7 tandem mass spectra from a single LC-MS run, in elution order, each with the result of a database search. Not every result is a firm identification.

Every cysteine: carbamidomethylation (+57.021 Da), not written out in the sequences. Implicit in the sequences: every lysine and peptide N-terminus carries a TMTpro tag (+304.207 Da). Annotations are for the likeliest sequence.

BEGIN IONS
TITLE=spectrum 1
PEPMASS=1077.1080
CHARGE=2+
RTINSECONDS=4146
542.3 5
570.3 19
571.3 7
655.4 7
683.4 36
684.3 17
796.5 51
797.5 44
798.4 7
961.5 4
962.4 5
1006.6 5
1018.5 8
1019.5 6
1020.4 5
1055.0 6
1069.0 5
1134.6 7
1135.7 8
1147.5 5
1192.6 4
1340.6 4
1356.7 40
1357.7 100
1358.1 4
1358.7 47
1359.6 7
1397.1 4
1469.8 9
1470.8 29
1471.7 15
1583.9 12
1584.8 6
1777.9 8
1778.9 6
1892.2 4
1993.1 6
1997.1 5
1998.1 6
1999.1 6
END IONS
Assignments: 1357.7 is y13 | 796.5 is b5 | 683.4 is b4 | 1470.8 is y14 | 570.3 is b3 | 684.3 is b4 M+1 | 1471.7 is y14 M+1 | 1583.9 is y15 | 1777.9 is y17 | 1018.5 is y10 | 1135.7 is b8 | 571.3 is b3 M+1 | 655.4 is a4 | 1778.9 is y17 M+1 | 1584.8 is y15 M+1 | 1019.5 is y10 M+1 | 542.3 is a3 | 1006.6 is b7 | 1147.5 is y11 | 961.5 is y9 | 1192.6 is b9 | 1892.2 is b16 | 1340.6 is y13-NH3
Proposed sequence: AGHIIPLQ(+0.98)GPGLTTTESR
P(correct): 0.85
Close rivals: another sequence or form (0.15)

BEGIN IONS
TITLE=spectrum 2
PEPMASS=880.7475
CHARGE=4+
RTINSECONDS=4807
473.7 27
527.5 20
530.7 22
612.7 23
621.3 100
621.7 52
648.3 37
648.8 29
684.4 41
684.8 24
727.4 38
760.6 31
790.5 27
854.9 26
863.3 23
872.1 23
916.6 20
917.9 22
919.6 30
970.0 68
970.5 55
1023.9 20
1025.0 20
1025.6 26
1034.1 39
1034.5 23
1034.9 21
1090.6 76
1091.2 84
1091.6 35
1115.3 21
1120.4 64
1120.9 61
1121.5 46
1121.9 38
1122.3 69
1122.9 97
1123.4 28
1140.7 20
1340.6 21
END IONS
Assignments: 1090.6 is y13²⁺ | 970.0 is y11²⁺ | 1034.1 is y12²⁺ | 727.4 is b11²⁺ | 648.3 is b4 | 760.6 is y14³⁺ | 919.6 is y10²⁺ | 648.8 is y5²⁺ | 790.5 is y8²⁺ | 1025.6 is y12-NH3²⁺ or y12-H2O²⁺ | 854.9 is y9²⁺ | 863.3 is b6 | 1340.6 is b10
Proposed sequence: TQGGSQTNYVLQTEELVAKKQ(+0.98)QR
P(correct): 0.50
Close rivals: TQGGSQTNYVLQTEELVAKKQQ(+0.98)R (0.45)
The doubt is over which residue is modified.

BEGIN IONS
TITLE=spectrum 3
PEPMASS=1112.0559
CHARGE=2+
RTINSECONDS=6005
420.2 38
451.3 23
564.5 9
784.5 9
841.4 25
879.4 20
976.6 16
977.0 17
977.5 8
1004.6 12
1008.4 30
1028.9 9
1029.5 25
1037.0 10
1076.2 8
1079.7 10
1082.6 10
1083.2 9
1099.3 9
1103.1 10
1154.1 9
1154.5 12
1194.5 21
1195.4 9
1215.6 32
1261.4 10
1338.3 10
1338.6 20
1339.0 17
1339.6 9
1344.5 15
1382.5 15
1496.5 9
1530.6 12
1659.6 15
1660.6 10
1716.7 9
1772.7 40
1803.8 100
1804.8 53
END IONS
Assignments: 1803.8 is y13 | 1804.8 is y13 M+1 | 1772.7 is b13 | 420.2 is b1 | 1215.6 is y8 | 1008.4 is b6 | 841.4 is y5 | 1029.5 is y7 | 451.3 is y1 | 1194.5 is b7 | 879.4 is b5 | 1382.5 is b9 | 1659.6 is b12 | 1344.5 is y9 | 1530.6 is y11 | 1103.1 is precursor-H2O²⁺ | 1660.6 is b12 M+1 | 1716.7 is y12 | 1195.4 is b7 M+1 | 564.5 is y2 | 1496.5 is b11 | 784.5 is y4
Proposed sequence: N(+0.98)SWGEEWGMGGYIK
P(correct): 0.98
Close rivals: none close

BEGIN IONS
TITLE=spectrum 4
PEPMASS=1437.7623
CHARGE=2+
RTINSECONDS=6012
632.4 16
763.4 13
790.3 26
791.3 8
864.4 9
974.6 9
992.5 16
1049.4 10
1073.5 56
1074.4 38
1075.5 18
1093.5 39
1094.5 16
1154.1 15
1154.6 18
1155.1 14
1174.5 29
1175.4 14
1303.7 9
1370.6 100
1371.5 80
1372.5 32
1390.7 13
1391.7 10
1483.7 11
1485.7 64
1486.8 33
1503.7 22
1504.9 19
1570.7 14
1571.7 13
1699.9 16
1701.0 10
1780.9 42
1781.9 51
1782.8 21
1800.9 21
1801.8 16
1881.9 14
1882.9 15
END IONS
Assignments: 1370.6 is y13 | 1371.5 is y13 M+1 | 1485.7 is b11-H2O | 1073.5 is y10 | 1781.9 is y17 M+1 | 1780.9 is y17 | 1093.5 is b7 | 1074.4 is y10 M+1 | 1486.8 is b11-H2O M+1 | 1174.5 is y11 | 790.3 is y7 | 1503.7 is b11 | 1800.9 is b14 | 1504.9 is b11 M+1 | 1801.8 is b14 M+1 | 1699.9 is b13 | 1094.5 is b7 M+1 | 632.4 is b3 | 992.5 is b6 | 1882.9 is y18 M+1 | 1570.7 is y15 | 1175.4 is y11 M+1 | 1881.9 is y18 | 1390.7 is b10 | 1571.7 is y15 M+1 | 763.4 is b4 | 1483.7 is y14 | 1391.7 is b10 M+1 | 1701.0 is b13 M+1 | 974.6 is b6-H2O | 1303.7 is b9 | 864.4 is b5 | 791.3 is y7 M+1
Proposed sequence: DIVMTQTPLSLPVTPGEPASISCR picked at isotope +1
P(correct): 0.90
Close rivals: none close

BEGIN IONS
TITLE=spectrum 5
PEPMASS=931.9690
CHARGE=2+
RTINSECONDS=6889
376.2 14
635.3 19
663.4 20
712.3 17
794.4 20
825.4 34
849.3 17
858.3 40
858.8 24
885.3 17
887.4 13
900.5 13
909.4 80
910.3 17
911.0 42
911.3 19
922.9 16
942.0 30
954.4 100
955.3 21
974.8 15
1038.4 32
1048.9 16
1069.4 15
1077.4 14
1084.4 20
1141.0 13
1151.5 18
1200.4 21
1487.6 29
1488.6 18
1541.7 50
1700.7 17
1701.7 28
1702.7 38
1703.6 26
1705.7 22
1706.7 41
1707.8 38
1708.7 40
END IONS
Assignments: 954.4 is y7 | 909.4 is b6 | 1541.7 is b11 | 825.4 is y6 | 1038.4 is b7 | 1487.6 is y12 | 955.3 is y7 M+1 | 1200.4 is y9 | 794.4 is b5 | 663.4 is b4 | 635.3 is a4 | 1151.5 is b8 | 1488.6 is y12 M+1 | 910.3 is b6 M+1 | 712.3 is y5 | 849.3 is b12²⁺ | 922.9 is precursor-H2O²⁺ | 1069.4 is y8 | 376.2 is b1
Proposed sequence: ASSIMDELFQDRF
P(correct): 0.99
Close rivals: none close

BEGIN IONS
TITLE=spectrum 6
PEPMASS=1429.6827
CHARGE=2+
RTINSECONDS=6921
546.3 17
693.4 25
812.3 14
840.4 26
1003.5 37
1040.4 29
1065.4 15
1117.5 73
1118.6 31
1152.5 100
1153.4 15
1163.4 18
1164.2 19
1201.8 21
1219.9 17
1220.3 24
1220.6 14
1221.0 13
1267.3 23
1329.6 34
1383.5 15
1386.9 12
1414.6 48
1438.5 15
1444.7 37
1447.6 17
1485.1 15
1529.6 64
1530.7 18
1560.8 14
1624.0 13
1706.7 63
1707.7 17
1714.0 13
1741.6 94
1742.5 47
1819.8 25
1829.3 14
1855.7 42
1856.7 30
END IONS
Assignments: 1152.5 is y10 | 1741.6 is y15 | 1117.5 is b6 | 1529.6 is y13 | 1706.7 is b11 | 1414.6 is y12 | 1742.5 is y15 M+1 | 1855.7 is y16 | 1003.5 is b5 | 1444.7 is b9 | 1329.6 is b8 | 1118.6 is b6 M+1 | 1856.7 is y16 M+1 | 840.4 is b4 | 693.4 is b3 | 1530.7 is y13 M+1 | 1707.7 is b11 M+1 | 546.3 is b2 | 1065.4 is y9 | 1153.4 is y10 M+1 | 812.3 is a4
Proposed sequence: QIFFYNPDDFDSFQTAISENR
P(correct): 0.99
Close rivals: none close

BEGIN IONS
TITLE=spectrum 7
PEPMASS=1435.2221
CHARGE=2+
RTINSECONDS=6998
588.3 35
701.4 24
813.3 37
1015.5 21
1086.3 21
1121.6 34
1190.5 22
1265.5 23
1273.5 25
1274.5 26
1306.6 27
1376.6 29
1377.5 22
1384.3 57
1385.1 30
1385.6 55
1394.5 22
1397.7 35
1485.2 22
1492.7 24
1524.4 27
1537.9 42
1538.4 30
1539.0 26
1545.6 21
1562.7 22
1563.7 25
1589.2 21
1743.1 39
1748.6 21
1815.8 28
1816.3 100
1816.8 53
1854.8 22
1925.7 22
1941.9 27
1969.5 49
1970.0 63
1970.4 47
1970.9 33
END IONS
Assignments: 813.3 is y7 | 588.3 is b3 | 1376.6 is y12 | 1306.6 is b10 | 1563.7 is y13 M+1 | 701.4 is b4 | 1492.7 is b11 | 1562.7 is y13 | 1190.5 is y10 | 1377.5 is y12 M+1 | 1015.5 is b8 | 1545.6 is y13-NH3
Proposed sequence: ALVIGGEACMWGEYVDNTNLVPR picked at isotope +1
P(correct): 0.90
Close rivals: none close

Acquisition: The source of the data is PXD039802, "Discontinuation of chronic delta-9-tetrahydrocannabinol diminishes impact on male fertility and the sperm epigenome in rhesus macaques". Origin (species): Macaca mulatta. Recorded for this sample: run type: fraction series; material: seminal fluid; mixed conditions: pre-THC, moderate THC, heavy THC and post-discontinuation samples plus pooled reference. Digestion of the proteins employed trypsin. Acquisition was done on Orbitrap Fusion. MS2 resolution: low (0.5 m/z tolerance).